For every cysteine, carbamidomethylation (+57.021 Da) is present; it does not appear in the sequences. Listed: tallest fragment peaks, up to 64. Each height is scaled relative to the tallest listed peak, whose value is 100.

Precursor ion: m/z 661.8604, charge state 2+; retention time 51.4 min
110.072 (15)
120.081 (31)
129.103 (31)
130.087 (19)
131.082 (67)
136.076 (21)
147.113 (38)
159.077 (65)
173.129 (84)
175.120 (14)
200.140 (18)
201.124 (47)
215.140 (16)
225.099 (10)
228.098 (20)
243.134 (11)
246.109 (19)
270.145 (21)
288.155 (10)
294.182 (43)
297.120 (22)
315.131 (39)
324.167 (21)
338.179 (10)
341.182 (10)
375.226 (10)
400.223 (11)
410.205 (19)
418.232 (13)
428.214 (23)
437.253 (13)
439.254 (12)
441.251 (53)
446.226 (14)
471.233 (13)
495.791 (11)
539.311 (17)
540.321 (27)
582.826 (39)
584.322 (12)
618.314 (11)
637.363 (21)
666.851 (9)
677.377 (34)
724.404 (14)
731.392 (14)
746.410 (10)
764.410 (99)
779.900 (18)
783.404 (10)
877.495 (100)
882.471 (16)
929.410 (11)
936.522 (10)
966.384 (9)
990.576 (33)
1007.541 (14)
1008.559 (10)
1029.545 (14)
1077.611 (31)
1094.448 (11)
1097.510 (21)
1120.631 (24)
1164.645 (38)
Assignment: SASSLLSHVFFK
Conf.: confident
Modified residues: none
Matched intensity: 76%
Backbone bonds with an ion: 10 of 11
Source protein: STE20-related kinase adapter protein beta (STRADB, Q9C0K7)
Position in protein: 359-370
Observed mass: 1321.706 Da
Labelled peaks: [(877.50, "y7"), (764.41, "y6"), (173.13, "int. SL-CO"), (131.08, "a2"), (159.08, "b2"), (441.25, "y3"), (201.12, "int. SL"), (294.18, "y2"), (582.83, "y10 2+"), (315.13, "b4-H2O"), (147.11, "y1"), (1164.65, "y10"), (677.38, "y5"), (990.58, "y8"), (120.08, "F immonium"), (129.10, "y1-H2O"), (1077.61, "y9"), (540.32, "y4"), (428.21, "b5-H2O"), (270.15, "int. SSL-H2O"), (324.17, "int. SHV"), (228.10, "b3-H2O"), (130.09, "y1-NH3"), (246.11, "b3"), (539.31, "y9 2+"), (882.47, "b9"), (110.07, "H immonium"), (1029.55, "b10"), (446.23, "b5"), (437.25, "int. LSHV"), (471.23, "int. SHVF"), (418.23, "a5"), (439.25, "y7 2+"), (495.79, "y8 2+"), (288.16, "int. SSL"), (783.40, "b8"), (225.10, "int. SH")]

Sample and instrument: Species sampled: Homo sapiens. How were the ions fragmented? By HCD.